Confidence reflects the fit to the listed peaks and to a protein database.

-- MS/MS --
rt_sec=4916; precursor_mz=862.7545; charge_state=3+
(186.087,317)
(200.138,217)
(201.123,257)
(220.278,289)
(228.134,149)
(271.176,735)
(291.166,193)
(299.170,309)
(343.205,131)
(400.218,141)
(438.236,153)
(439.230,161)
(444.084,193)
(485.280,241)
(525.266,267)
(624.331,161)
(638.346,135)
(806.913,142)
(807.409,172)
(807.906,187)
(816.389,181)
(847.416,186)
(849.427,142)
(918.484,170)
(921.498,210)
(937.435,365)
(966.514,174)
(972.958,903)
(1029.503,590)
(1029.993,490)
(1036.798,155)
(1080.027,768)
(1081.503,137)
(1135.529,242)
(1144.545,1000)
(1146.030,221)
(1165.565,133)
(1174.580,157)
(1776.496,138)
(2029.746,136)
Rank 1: AGGIETIANEFSDRCTPSVISFGSK
ID confidence: strong
Modifications: none
Error: -0.6 ppm
Protein match: Heat shock protein 105 kDa (HSPH1, Q92598)
Measured neutral mass: 2585.242 Da
Stretches of unproven order: A1-G3, N9-T16, P17-V19, G23-K25
Identified fragments:
y3: 291.166
y4: 438.236
y5: 525.266
y6: 638.346
y9: 921.498
y17(2+): 937.435
y18(2+): 972.958
y19(2+): 1029.503
y20(2+): 1080.027
y21(2+): 1144.545
b3: 186.087
b4: 299.170
y8-17: 807.409
y21-18(2+): 1135.529
b7-18: 624.331
a4: 271.176
internal-IS: 201.123
internal-GGI: 228.134
internal-TIAN: 400.218

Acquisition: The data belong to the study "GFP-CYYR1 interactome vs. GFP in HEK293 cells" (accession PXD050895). Material from Homo sapiens was analysed. Sample conditions: strain: HEK293; material: cell lysate; extract: GFP-Trap affinity pull-down. Enzymatic digestion was performed using trypsin. MS/MS on Q Exactive HF-X, fragmentation by HCD.